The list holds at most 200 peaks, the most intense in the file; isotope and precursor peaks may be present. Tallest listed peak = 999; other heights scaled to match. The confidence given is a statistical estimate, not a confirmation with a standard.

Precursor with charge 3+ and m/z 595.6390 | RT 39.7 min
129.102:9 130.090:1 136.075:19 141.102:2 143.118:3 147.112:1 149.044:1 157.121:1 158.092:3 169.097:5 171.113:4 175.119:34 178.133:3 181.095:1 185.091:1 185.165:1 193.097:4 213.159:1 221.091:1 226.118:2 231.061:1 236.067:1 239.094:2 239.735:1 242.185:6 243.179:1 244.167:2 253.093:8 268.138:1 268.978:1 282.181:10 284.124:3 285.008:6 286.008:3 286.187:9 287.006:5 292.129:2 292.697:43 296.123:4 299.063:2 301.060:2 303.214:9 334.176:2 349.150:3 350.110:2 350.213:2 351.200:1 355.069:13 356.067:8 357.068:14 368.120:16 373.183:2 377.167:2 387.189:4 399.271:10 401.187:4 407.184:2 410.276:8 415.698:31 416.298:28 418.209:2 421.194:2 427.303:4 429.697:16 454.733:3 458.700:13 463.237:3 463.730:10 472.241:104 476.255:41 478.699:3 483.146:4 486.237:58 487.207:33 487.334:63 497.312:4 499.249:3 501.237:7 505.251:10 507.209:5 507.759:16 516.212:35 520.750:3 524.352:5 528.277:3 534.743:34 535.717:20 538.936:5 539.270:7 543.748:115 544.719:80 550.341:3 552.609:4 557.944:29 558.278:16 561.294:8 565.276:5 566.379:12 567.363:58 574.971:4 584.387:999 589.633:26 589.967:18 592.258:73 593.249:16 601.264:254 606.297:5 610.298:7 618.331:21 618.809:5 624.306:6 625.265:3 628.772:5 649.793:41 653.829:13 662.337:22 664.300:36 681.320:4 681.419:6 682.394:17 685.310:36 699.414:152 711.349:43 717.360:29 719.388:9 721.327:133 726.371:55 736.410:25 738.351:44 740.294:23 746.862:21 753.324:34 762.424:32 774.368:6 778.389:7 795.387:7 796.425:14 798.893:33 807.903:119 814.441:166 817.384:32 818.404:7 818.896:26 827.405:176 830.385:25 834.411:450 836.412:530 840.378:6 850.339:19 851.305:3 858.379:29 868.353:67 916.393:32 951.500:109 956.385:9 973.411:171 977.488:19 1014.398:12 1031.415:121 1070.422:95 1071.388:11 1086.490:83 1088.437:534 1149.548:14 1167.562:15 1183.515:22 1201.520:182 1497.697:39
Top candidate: LGYQRTDHDDPALKR
How sure: near certain, 99%
PTMs: none; Molecular formula: C76H121N25O25; Mass error: -0.8 ppm; Share of listed intensity explained: 66%; Bond coverage: 14 of 14; Protein: Cartilage intermediate layer protein 2 (Cilp2, D3Z7H8); Residues: 848-862; Observed mass: 1783.895 Da
Explained peaks: y5 = 584.387 | y14++ = 836.412 | b7 = 834.411 | b10++ = 601.264 | b10 = 1201.520 | y14-H2O++ = 827.405 | y7 = 814.441 | y6 = 699.414 | y13++ = 807.903 | b9++ = 543.748 | y8 = 951.500 | b9 = 1086.490 | b10-H2O++ = 592.258 | y4 = 487.334 | y5-NH3 = 567.363 | b8++ = 486.237 | y12++ = 726.371 | y5++ = 292.697 | y8++ = 476.255 | b11++ = 649.793 | b12++ = 685.310 | b9-H2O++ = 534.743 | y1 = 175.119 | y13-H2O++ = 798.893 | b7-NH3 = 817.384 | y14+++ = 557.944 | y12-H2O++ = 717.360 | y3 = 416.298 | parent-H2O+++ = 589.633 | y11++ = 662.337 | b10-H2O = 1183.515 | b5 = 618.331 | imm Y = 136.075 | parent-H2O+++ M+1 = 589.967 | y6-NH3 = 682.394 | y14+++ M+1 = 558.278 | DHD internal = 368.120 | y7-H2O = 796.425 | y11-NH3++ = 653.829 | GYQR internal = 505.251 | y3-NH3 = 399.271 | PAL internal = 282.181 | y2-NH3 = 286.187 | b6 = 719.388 | y2 = 303.214 | PALK internal = 410.276 | DH internal = 253.093 | y13+++ M+1 = 539.270 | LK internal = 242.185 | PA internal = 169.097 | y13+++ = 538.936 | b2 = 171.113 | GY-CO internal = 193.097 | DHDD internal = 483.146 | DPA internal = 284.124 | a2 = 143.118 | y1-NH3 = 158.092 | GYQ internal = 349.150 | YQ internal = 292.129 | RTD internal = 373.183 | b3 = 334.176 | y6++ = 350.213 | PA-CO internal = 141.102 | GY internal = 221.091 | DD internal = 231.061

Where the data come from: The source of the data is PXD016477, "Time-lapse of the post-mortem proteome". The sample analysed here came from Mus musculus. Recorded for this sample: strain: CBB6F1; material: mandible (dentary); genotype: wild type; treatment: post-mortem at 21 °C; time: 24 h post-mortem. Digestion of the proteins employed trypsin. What were the spectra measured on? Q Exactive.